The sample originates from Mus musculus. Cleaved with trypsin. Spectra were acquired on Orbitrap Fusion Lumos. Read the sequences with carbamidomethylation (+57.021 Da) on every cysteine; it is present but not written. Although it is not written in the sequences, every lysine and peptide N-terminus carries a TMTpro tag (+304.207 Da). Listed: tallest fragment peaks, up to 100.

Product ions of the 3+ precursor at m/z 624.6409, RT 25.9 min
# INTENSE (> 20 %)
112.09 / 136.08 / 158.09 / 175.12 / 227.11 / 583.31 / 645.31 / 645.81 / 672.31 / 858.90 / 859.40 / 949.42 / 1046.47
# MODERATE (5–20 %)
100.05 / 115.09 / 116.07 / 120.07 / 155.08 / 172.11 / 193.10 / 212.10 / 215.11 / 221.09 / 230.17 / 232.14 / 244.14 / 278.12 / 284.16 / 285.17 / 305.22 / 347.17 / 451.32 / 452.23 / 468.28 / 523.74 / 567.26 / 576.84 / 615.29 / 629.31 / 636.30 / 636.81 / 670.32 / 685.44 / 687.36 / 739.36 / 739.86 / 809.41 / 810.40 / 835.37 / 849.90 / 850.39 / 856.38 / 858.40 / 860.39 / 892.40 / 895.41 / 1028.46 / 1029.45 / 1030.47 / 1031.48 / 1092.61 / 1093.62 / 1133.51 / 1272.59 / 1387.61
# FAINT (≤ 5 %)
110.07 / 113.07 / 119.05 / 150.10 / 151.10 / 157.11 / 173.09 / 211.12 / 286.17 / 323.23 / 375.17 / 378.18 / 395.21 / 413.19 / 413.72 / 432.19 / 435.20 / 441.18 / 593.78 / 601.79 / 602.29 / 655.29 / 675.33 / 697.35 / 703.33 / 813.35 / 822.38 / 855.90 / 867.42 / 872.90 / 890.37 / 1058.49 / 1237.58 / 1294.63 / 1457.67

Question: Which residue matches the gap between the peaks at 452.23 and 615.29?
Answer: With a residue mass of 163.06, tyrosine (Y) matches the gap of 163.06.

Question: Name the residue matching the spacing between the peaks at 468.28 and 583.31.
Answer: Gap of 115.03 observed, consistent with residue mass 115.03 for aspartate (D).

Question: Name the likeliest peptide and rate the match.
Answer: YDSRPGGYGYGYGR [very high, 99%]

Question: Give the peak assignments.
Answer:
R-NH3 immonium 112.09
Y immonium 136.08
PG internal 155.08
y1-H2O 157.11
y1-NH3 158.09
y1 175.12
GY-CO internal 193.10
PGG internal 212.10
y2-NH3 215.11
GY internal 221.09
y2 232.14
SR internal 244.14
GGY internal 278.12
whole tag 305.22
PGGY internal 375.17
y3-NH3 378.18
y3 395.21
b4++ 413.72
PGGYG internal 432.19
y4-NH3 435.20
y4 452.23
b1 468.28
y10++ 523.74
b2 583.31
y11++ 601.79
y11++ M+1 602.29
y5 615.29
b9++ 629.31
y12-H2O++ 636.30
y12-H2O++ M+1 636.81
y12++ 645.31
y12++ M+1 645.81
y6-NH3 655.29
y6 672.31
b11++ 739.36
b11++ M+1 739.86
b4-NH3 809.41
y7 835.37
y8 892.40
y9 949.42
y10-NH3 1029.45
y10 1046.47
y12-NH3 1272.59
y13-NH3 1387.61

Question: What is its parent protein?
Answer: RNA-binding protein 3 (Rbm3, O89086), residues 115 to 128.

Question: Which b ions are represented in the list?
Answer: b1, b2, b4, b9 and b11.

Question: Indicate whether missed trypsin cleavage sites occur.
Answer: The peptide contains none.

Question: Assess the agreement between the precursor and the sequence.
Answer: The mass error is +4.6 ppm, as the calculated m/z is 624.6380.